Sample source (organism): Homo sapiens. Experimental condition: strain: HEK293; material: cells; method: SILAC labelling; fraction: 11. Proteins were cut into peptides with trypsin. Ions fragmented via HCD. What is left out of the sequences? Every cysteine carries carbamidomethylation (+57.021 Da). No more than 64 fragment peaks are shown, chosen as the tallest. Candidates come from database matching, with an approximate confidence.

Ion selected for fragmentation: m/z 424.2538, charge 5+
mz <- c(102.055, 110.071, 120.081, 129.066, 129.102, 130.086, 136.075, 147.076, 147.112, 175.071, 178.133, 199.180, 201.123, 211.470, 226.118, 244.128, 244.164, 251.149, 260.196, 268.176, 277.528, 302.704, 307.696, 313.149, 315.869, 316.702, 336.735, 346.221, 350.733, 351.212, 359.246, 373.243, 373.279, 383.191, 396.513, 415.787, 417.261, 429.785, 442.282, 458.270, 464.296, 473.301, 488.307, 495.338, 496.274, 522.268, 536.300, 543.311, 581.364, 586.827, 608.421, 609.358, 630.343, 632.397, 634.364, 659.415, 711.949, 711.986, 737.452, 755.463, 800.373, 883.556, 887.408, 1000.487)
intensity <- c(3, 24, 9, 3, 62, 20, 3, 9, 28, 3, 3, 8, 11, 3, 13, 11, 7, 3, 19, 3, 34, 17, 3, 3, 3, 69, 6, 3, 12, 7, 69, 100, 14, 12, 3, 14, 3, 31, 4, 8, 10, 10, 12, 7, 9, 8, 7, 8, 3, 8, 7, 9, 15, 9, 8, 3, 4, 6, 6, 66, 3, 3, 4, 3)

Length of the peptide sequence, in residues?
Residue count: 19.

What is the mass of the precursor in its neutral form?
A neutral mass of 2116.233 Da follows from (m/z − 1.00728) × 5.

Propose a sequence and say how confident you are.
RKPLHLISSSDKPGLDLLK
Estimated confidence: 99%
Alternatives: n/a

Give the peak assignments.
| m/z | ion |
|---|---|
| 110.071 | immonium H |
| 129.102 | y1-H2O |
| 130.086 | y1-NH3 |
| 147.076 | int. SS-CO |
| 147.112 | y1 |
| 175.071 | int. SS |
| 201.123 | int. IS |
| 211.470 | b5+++ |
| 244.128 | int. DK |
| 251.149 | int. LH |
| 260.196 | y2 |
| 268.176 | b2-NH3 |
| 307.696 | b5-H2O++ |
| 315.869 | b8+++ |
| 316.702 | b5++ |
| 373.243 | b6++ |
| 373.279 | y3 |
| 383.191 | int. PGLD |
| 429.785 | b7++ |
| 442.282 | y8++ |
| 464.296 | b8-H2O++ |
| 473.301 | b8++ |
| 488.307 | y4 |
| 495.338 | b4 |
| 496.274 | int. PGLDL |
| 543.311 | y10++ |
| 586.827 | y11++ |
| 609.358 | int. PGLDLL |
| 630.343 | y12++ |
| 632.397 | b5 |
| 737.452 | y7-H2O |
| 755.463 | y7 |
| 883.556 | y8 |

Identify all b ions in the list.
b4, b5, b6, b7 and b8.

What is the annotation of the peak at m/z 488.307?
m/z 488.307 = y4; the last 4 residues (DLLK), charge 1+.